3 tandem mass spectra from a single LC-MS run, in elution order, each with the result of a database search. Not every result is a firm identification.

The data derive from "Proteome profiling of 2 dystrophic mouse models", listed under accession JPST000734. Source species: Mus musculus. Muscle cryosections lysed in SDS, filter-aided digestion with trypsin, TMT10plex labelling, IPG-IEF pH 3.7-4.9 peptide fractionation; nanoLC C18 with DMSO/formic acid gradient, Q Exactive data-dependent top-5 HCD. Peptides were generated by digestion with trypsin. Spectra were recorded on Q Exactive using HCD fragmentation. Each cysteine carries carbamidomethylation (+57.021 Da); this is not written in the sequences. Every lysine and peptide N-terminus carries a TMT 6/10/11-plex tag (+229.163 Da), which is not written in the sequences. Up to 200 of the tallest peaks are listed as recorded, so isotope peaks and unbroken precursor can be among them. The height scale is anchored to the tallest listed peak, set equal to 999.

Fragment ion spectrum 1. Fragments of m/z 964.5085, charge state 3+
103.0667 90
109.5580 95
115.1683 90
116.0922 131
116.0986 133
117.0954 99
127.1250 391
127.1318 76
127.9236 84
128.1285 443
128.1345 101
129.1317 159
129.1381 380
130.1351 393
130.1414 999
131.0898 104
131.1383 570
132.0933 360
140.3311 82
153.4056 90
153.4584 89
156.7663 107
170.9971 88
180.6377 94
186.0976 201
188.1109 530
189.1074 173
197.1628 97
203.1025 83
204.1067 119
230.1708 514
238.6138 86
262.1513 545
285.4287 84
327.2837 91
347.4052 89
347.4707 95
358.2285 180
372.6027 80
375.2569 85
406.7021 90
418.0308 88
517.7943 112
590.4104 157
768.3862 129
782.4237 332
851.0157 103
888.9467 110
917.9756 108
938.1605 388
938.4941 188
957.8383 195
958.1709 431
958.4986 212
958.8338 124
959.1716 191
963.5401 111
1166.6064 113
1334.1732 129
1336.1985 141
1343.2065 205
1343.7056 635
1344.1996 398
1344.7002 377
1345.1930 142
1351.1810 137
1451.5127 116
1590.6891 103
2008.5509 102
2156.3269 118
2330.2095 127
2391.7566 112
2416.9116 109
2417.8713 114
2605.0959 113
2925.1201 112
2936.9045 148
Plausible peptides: no confident match

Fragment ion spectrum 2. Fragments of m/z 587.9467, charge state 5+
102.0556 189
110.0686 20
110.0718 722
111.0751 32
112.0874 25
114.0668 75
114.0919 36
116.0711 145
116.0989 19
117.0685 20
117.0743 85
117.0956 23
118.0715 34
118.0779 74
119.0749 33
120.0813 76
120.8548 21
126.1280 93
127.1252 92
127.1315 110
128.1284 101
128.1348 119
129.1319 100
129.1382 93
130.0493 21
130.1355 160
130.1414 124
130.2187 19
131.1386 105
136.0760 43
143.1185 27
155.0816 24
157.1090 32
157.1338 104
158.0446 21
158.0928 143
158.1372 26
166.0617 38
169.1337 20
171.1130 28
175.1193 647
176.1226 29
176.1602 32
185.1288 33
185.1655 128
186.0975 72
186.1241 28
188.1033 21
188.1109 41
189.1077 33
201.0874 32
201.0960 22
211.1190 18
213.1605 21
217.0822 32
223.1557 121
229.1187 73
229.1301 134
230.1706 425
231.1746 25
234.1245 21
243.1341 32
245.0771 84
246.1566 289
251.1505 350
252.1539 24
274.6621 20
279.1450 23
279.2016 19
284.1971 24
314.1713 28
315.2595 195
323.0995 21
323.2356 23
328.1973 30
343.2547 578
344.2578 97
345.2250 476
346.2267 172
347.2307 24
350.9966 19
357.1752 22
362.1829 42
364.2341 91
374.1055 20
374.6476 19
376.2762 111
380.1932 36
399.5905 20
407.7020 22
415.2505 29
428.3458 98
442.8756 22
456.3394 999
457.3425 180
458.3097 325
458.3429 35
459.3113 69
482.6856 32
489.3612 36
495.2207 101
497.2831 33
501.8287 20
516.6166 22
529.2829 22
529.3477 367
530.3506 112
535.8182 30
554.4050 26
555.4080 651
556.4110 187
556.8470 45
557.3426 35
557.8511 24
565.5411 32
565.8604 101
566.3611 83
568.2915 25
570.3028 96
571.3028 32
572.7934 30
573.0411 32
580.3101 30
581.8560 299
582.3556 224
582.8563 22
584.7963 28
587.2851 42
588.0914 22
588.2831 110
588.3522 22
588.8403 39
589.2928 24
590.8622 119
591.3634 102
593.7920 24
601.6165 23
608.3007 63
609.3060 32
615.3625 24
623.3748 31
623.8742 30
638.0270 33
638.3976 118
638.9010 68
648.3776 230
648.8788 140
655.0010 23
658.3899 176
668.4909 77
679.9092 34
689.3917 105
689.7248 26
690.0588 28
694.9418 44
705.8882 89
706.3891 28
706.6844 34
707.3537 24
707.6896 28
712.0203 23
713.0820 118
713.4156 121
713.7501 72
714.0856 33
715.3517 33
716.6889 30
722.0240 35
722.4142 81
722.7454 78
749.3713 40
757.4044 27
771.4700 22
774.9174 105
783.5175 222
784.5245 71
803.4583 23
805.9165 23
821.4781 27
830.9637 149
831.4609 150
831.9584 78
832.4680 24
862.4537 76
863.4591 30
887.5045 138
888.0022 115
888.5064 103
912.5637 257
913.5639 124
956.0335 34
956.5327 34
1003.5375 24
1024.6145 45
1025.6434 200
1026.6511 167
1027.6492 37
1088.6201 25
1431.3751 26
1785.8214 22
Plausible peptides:
#1 LIVLDEIHLLHDDRGPVLEALVAR (confidence 99%)
Peak assignments: 175.1193 = y1; 246.1566 = y2; 345.2250 = y3; 458.3097 = y4; 529.3477 = y5; 658.3899 = y6; 771.4700 = y7; 1024.6145 = y10; 590.8622 = y11 2+; 648.3776 = y12 2+; 705.8882 = y13 2+; 516.6166 = y14 3+; 830.9637 = y15 2+; 887.5045 = y16 2+; 956.0335 = y17 2+; 343.2547 = b1; 456.3394 = b2; 555.4080 = b3; 668.4909 = b4; 783.5175 = b5; 912.5637 = b6; 1025.6434 = b7; 581.8560 = b8 2+; 638.3976 = b9 2+; 694.9418 = b10 2+; 689.3917 = b16 3+; 722.4142 = b17 3+; 157.1090 = y1-H2O; 158.0928 = y1-NH3; 229.1301 = y2-NH3; 328.1973 = y3-NH3; 315.2595 = a1; 428.3458 = a2; 143.1185 = VA-CO internal; 155.0816 = GP internal; 157.1338 = AL-CO internal; 171.1130 = VA internal; 185.1288 = AL internal; 185.1655 = IV-CO internal; 201.0874 = EA internal; 213.1605 = IV internal; 217.0822 = DE-CO internal; 223.1557 = IH-CO internal; 229.1187 = LD internal; 243.1341 = EI internal; 245.0771 = DE internal; 251.1505 = IH internal; 284.1971 = ALV internal; 314.1713 = LEA internal; 362.1829 = EIH-H2O internal; 364.2341 = IHL internal; 380.1932 = EIH internal; 495.2207 = DEIH internal; 623.3748 = PVLEAL internal; 102.0556 = imm E; 110.0718 = imm H; 112.0874 = imm R-NH3; 230.1706 = whole tag; 126.1280 = reporter; 127.1252 = reporter; 127.1315 = reporter; 128.1284 = reporter; 128.1348 = reporter; 129.1319 = reporter; 129.1382 = reporter; 130.1355 = reporter; 130.1414 = reporter; 131.1386 = reporter; 111.0751 = imm H isotope; 158.1372 = AL-CO internal isotope; 176.1226 = y1 isotope; 231.1746 = whole tag isotope; 252.1539 = IH internal isotope; 344.2578 = b1 isotope; 346.2267 = y3 isotope; 347.2307 = y3 2nd isotope; 457.3425 = b2 isotope; 458.3429 = b2 2nd isotope; 459.3113 = y4 isotope; 530.3506 = y5 isotope; 556.4110 = b3 isotope; 582.3556 = b8 2+ isotope; 582.8563 = b8 2+ 2nd isotope; 591.3634 = y11 2+ isotope; 638.9010 = b9 2+ isotope; 648.8788 = y12 2+ isotope; 689.7248 = b16 3+ isotope; 690.0588 = b16 3+ 2nd isotope; 706.3891 = y13 2+ isotope; 722.7454 = b17 3+ isotope; 784.5245 = b5 isotope; 831.4609 = y15 2+ isotope; 831.9584 = y15 2+ 2nd isotope; 888.0022 = y16 2+ isotope; 888.5064 = y16 2+ 2nd isotope; 913.5639 = b6 isotope; 956.5327 = y17 2+ isotope; 1026.6511 = b7 isotope; 1027.6492 = b7 2nd isotope

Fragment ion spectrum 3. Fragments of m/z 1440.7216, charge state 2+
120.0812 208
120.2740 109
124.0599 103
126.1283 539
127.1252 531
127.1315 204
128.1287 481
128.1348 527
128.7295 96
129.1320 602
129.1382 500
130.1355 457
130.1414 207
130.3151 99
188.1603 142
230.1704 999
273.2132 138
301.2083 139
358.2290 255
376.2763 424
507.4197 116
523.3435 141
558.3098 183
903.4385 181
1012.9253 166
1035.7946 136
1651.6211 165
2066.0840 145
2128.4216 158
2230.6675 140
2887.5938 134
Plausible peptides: none found